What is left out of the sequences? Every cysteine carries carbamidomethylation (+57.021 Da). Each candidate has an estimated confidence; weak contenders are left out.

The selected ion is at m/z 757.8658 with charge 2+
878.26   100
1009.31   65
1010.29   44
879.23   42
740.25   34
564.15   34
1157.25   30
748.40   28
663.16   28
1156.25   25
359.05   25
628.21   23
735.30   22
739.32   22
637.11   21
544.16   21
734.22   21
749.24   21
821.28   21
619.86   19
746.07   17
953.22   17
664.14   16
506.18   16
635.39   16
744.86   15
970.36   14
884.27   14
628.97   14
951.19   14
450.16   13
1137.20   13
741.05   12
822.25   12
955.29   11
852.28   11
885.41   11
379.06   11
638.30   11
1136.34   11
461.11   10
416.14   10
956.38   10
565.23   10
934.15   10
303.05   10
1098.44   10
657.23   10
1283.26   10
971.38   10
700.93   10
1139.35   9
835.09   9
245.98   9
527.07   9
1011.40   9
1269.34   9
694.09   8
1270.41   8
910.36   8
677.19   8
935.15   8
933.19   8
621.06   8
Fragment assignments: 878.26 is y9, 1009.31 is y10, 1010.29 is y10 13C, 879.23 is y9 13C, 564.15 is y5, 663.16 is y6, 359.05 is b3, 637.11 is b5, 734.22 is y7, 821.28 is y8, 664.14 is y6 13C, 506.18 is b4, 635.39 is y12++, 951.19 is b9, 450.16 is y4, 822.25 is y8 13C, 852.28 is b8, 379.06 is y3, 638.30 is b5 13C, 1136.34 is b11, 565.23 is y5 13C, 1139.35 is y11-NH3, 245.98 is b2, 1269.34 is y12, 694.09 is b6, 1270.41 is y12 13C, 677.19 is b6-NH3, 933.19 is b9-H2O
Suggested sequence: MNLFMGSAVNAFGR (almost certain)
Error: +0.0 ppm; Explained intensity: 53%; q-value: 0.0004; From protein: Lipoxygenase (KP509_38G012900, A0A8T2Q1X5); Neutral mass: 1513.717 Da

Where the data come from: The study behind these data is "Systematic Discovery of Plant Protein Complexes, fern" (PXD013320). The sample was taken from Ceratopteris richardii. Conditions of this sample: run type: fraction series; material: frond extract; extract: native extract, size exclusion chromatography. For digestion, trypsin was used. The mass spectrometer used for acquisition was Orbitrap Fusion. The fragment scans are low resolution (about ±0.5 m/z).